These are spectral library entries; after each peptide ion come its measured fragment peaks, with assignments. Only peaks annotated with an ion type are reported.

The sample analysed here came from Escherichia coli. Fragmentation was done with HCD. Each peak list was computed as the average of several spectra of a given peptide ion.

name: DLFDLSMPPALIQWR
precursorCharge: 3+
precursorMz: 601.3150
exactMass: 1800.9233
data:
  201.124: 100  # a2+
  883.519: 70  # y7+
  490.789: 67  # y8++
  980.572: 64  # y8+
  229.119: 33  # b2+
  442.260: 29  # y7++
  245.130: 25  # y3++
  715.423: 24  # y5+
  175.120: 23  # y1+
  786.461: 20  # y6+
  489.256: 16  # y3+
ID confidence: 99%